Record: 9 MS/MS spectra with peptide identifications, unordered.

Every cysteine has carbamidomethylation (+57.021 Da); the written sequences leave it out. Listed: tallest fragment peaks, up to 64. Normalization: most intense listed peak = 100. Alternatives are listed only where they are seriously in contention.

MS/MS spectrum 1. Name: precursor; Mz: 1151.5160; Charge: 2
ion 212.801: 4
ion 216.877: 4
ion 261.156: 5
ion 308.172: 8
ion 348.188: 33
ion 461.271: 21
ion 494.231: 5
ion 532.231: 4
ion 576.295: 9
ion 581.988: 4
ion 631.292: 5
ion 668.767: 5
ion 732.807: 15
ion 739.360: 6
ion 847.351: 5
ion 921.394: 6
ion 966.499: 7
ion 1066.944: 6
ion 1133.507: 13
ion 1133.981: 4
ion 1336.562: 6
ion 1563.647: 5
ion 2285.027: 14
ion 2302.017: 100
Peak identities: {"261.156": "y2", "308.172": "b3", "348.188": "y3", "461.271": "y4", "494.231": "b5", "576.295": "y5", "631.292": "b6", "668.767": "b13(2+)", "732.807": "b15(2+)", "739.360": "y6", "921.394": "b18(2+)", "966.499": "y9", "1336.562": "b13", "1563.647": "b16", "2302.017": "p"}
Call: GIHGEHSESTGEDAGVYDISNK (90%)
Modifications: none
Mass error: +1.3 ppm
Explained intensity: 81%
Precursor neutral mass: 2301.017 Da

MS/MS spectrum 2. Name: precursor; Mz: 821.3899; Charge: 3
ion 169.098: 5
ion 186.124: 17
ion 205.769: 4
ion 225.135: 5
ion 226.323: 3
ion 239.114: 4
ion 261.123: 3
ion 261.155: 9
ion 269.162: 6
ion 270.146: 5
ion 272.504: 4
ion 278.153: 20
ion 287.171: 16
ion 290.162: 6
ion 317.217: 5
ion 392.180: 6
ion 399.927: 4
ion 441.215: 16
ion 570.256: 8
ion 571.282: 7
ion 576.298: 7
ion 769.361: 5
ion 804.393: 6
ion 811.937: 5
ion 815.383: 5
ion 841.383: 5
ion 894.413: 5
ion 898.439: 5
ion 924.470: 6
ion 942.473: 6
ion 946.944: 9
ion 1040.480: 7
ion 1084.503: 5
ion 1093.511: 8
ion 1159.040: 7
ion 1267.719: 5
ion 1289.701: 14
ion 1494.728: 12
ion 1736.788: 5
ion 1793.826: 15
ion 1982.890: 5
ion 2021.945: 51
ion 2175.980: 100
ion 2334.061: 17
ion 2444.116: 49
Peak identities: {"169.098": "b2-NH3", "186.124": "b2", "261.123": "y2-NH3", "269.162": "b3-H2O", "270.146": "b3-NH3", "278.153": "y2", "287.171": "b3", "392.180": "VEY internal", "441.215": "y3", "570.256": "y4", "815.383": "p-H2O(3+)", "946.944": "b17(2+)", "1084.503": "b19-NH3(2+)", "1494.728": "y13", "1793.826": "b16", "2021.945": "b18", "2175.980": "y18", "2334.061": "y20"}
Call: KGTPYEYEGPREESGIVEYMK (90%)
Modifications: none
Mass error: +0.3 ppm
Explained intensity: 61%
Precursor neutral mass: 2461.148 Da

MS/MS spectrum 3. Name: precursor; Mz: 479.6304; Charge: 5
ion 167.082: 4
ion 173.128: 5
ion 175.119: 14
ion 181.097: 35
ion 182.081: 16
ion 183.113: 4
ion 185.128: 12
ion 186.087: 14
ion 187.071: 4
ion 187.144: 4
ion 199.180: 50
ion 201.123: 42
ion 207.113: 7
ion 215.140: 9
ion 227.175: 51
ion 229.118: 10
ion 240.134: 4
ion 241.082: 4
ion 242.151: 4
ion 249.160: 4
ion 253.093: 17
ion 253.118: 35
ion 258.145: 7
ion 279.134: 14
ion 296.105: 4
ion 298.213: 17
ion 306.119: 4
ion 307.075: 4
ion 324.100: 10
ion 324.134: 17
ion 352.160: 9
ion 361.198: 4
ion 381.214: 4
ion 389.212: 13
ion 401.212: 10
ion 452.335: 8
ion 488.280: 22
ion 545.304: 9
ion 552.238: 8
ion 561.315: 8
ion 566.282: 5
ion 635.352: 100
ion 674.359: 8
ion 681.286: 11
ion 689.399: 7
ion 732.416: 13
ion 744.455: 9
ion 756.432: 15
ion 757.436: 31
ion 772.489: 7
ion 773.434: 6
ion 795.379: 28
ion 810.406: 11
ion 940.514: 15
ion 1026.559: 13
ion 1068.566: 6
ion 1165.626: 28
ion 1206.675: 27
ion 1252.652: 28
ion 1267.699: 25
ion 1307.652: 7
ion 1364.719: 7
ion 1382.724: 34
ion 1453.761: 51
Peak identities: {"187.071": "b2", "258.145": "y2-H2O", "306.119": "b3-H2O", "324.134": "b3", "552.238": "b5", "681.286": "b6", "1026.559": "y8", "1267.699": "y10", "1364.719": "y11-H2O", "1382.724": "y11", "1453.761": "y12"}
Call: ADHVEEEMADLQHEKDKLEK (90%)
Modifications: none
Mass error: -0.5 ppm
Explained intensity: 18%
Precursor neutral mass: 2393.116 Da

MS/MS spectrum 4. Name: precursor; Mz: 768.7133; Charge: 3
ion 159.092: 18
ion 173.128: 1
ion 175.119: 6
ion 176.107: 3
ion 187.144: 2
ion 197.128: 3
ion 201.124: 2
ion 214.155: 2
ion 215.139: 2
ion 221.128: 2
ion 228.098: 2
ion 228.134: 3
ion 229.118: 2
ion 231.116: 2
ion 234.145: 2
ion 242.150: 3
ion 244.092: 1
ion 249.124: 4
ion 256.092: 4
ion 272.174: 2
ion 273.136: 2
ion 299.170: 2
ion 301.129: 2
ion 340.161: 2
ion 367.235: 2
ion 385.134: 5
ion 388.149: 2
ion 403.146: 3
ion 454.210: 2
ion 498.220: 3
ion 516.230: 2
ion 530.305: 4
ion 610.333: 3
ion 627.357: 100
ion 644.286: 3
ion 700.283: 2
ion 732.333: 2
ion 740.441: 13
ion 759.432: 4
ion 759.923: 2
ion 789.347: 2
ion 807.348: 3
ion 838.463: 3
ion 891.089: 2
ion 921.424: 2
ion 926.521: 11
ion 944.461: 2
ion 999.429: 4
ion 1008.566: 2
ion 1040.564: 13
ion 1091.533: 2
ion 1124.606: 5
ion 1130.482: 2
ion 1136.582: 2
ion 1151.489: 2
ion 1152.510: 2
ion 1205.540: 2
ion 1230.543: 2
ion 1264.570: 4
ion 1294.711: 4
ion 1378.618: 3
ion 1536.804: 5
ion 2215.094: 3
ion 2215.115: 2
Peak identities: {"159.092": "Imm-W", "175.119": "y1", "214.155": "LQ-CO internal", "228.134": "NI internal", "242.150": "LQ internal", "244.092": "EN internal", "256.092": "b3-H2O", "273.136": "NW-CO internal", "301.129": "NW internal", "340.161": "PNQ internal", "385.134": "b4-H2O", "403.146": "b4", "498.220": "b5-H2O", "516.230": "b5", "530.305": "y4", "610.333": "y5-NH3", "627.357": "y5", "644.286": "b6", "740.441": "y6", "789.347": "b7-H2O", "807.348": "b7", "926.521": "y7", "1040.564": "y8", "1151.489": "b10", "1264.570": "b11", "1378.618": "b12"}
Call: DGTELQYTENINWIPNQLR (99%)
Modifications: none
Mass error: -0.1 ppm
Explained intensity: 71%
Precursor neutral mass: 2303.118 Da

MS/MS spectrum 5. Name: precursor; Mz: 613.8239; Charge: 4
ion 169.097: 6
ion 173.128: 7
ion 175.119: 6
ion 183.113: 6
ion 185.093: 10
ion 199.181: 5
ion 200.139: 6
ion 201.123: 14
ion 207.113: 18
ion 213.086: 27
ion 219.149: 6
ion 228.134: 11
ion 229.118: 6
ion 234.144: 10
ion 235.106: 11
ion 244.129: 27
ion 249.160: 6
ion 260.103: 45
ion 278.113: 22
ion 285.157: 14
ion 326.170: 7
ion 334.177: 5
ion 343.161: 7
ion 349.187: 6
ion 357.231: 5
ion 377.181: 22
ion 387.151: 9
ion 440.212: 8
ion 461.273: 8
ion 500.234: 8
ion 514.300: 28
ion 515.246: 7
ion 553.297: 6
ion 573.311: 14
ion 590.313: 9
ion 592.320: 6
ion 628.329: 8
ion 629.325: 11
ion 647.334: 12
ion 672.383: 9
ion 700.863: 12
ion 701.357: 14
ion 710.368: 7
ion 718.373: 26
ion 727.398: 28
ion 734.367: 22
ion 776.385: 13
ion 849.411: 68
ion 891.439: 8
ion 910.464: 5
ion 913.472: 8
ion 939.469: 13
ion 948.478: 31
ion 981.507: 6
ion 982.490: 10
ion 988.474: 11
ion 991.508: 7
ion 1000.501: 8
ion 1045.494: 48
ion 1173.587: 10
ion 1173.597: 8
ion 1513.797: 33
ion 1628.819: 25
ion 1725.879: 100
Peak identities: {"326.170": "DIP internal", "343.161": "DIN internal", "387.151": "GDVD internal", "440.212": "PDIN internal", "514.300": "y5", "553.297": "PDINL internal", "629.325": "y6", "700.863": "y13(2+)", "710.368": "b7-NH3", "727.398": "b7", "939.469": "b9", "988.474": "y9", "1045.494": "y10", "1173.587": "y11", "1513.797": "y14", "1628.819": "y15", "1725.879": "y16"}
Call: VKGDVDIPDINLKGPDFDGPNVK (90%)
Modifications: none
Mass error: +0.8 ppm
Explained intensity: 37%
Precursor neutral mass: 2451.266 Da

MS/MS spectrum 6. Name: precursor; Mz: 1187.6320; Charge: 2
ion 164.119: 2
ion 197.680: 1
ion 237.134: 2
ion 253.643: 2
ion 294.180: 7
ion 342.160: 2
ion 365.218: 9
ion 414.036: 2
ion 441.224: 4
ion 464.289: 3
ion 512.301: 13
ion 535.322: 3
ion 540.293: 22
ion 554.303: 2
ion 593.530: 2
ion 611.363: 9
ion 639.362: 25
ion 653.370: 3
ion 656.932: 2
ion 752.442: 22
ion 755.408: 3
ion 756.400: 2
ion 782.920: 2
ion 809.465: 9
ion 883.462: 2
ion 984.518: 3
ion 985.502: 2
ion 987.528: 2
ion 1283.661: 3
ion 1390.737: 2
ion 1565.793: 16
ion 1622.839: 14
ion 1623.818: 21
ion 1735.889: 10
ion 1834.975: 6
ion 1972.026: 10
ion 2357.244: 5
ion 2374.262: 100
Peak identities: {"237.134": "HV internal", "294.180": "y2", "365.218": "y3", "441.224": "VGFH internal", "464.289": "y4", "512.301": "a5", "535.322": "y5", "540.293": "b5", "611.363": "a6", "639.362": "b6", "752.442": "b7", "755.408": "y7", "809.465": "b8", "883.462": "y8", "984.518": "y9", "1283.661": "y12", "1390.737": "b14", "1565.793": "y15", "1622.839": "y16", "1735.889": "y17", "1834.975": "y18", "1972.026": "y19", "2374.262": "p"}
Call: VVGFHVLGPNAGEITQGYAVAFK (99%)
Modifications: none
Mass error: +0.6 ppm
Explained intensity: 85%
Precursor neutral mass: 2373.249 Da

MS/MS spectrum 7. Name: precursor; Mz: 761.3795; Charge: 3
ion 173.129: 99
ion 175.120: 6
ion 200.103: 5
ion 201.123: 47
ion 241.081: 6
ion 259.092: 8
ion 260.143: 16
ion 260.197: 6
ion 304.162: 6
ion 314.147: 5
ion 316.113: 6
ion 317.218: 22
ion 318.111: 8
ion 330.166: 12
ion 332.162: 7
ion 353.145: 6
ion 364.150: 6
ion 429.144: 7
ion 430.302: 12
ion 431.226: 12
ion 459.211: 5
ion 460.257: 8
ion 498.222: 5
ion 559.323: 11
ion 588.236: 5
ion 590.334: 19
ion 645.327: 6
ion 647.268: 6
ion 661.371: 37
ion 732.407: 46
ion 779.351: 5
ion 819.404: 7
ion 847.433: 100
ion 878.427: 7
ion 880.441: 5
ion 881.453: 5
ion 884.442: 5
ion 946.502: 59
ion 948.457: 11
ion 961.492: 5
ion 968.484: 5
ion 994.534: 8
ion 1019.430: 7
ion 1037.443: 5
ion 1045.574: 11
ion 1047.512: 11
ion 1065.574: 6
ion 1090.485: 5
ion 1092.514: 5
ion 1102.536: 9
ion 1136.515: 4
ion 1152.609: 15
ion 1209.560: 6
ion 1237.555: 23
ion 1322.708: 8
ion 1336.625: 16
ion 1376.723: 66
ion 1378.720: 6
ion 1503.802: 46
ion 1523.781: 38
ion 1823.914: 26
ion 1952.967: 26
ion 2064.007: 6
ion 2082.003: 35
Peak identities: {"173.129": "a2", "201.123": "b2", "241.081": "EE-H2O internal", "259.092": "EE internal", "260.143": "MK internal", "260.197": "y2", "314.147": "PSF-H2O internal", "316.113": "EEG internal", "317.218": "y3", "318.111": "EGM internal", "330.166": "b3", "332.162": "PSF internal", "430.302": "y4", "431.226": "PSFV internal", "459.211": "b4", "460.257": "KPSF internal", "498.222": "b5-H2O", "590.334": "y5", "645.327": "PSFVVD internal", "647.268": "b6", "661.371": "y6", "732.407": "y7", "847.433": "y8", "946.502": "y9", "1045.574": "y10", "1090.485": "b10", "1209.560": "a11", "1237.555": "b11", "1336.625": "b12", "1376.723": "y13", "1823.914": "y17", "1952.967": "y18", "2064.007": "y19-H2O", "2082.003": "y19"}
Call: SLEEGMMKPSFVVDAACIGLK (99%)
Modifications: only the fixed ones
Mass error: +0.4 ppm
Explained intensity: 74%
Precursor neutral mass: 2281.117 Da

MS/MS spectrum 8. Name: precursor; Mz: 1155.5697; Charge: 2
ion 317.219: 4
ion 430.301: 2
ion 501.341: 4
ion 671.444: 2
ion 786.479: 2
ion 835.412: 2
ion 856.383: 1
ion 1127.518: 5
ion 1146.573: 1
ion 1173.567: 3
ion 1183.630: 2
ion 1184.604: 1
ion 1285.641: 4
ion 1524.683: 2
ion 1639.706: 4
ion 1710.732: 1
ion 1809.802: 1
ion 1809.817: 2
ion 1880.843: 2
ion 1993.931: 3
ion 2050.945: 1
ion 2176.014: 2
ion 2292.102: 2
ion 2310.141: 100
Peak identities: {"317.219": "y3", "430.301": "y4", "501.341": "y5", "671.444": "y7", "786.479": "y8", "835.412": "b6", "1127.518": "b8", "1146.573": "p-H2O(2+)", "1183.630": "y12", "1524.683": "b12", "1639.706": "b13", "1710.732": "b14", "1809.817": "b15", "1880.843": "b16", "1993.931": "b17", "2050.945": "b18", "2310.141": "p"}
Call: YRCELLYEGPQDDAVALGIK (90%)
Modifications: only the fixed ones
Mass error: -4.9 ppm
Explained intensity: 91%
Precursor neutral mass: 2309.125 Da

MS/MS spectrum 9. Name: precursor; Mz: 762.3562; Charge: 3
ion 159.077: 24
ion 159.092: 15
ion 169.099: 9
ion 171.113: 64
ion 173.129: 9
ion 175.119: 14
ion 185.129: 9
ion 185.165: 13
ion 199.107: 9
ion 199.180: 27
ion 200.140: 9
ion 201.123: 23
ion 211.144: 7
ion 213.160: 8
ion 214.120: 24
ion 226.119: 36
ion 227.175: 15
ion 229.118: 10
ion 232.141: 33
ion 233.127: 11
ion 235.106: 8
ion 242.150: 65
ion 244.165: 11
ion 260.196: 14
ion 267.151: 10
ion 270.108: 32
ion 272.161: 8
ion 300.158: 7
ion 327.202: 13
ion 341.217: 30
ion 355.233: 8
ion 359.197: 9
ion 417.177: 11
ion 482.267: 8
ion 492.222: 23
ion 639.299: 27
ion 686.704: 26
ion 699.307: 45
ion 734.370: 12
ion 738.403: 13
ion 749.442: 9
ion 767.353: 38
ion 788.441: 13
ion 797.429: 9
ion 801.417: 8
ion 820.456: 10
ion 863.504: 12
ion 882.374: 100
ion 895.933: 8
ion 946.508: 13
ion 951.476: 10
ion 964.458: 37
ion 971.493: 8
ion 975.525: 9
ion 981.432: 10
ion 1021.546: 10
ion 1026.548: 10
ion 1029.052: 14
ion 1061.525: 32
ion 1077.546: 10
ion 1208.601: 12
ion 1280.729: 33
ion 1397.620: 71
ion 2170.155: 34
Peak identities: {"175.119": "y1", "199.180": "a2", "227.175": "b2", "232.141": "y2", "270.108": "PGD internal", "300.158": "LDA internal", "417.177": "PGDF internal", "492.222": "y4", "639.299": "y5", "699.307": "y12(2+)", "767.353": "y6", "882.374": "y7", "981.432": "y8", "1397.620": "y12"}
Call: LLDAYSPQPGDFVDQFMEGR (90%)
Modifications: none
Mass error: -0.1 ppm
Explained intensity: 36%
Precursor neutral mass: 2284.047 Da

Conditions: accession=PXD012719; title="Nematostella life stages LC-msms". The analysed material came from Nematostella vectensis. The peptides come from proteins digested with trypsin. The measurements were made on Q Exactive. The software merged each recognised isotope cluster into one peak at charge 1.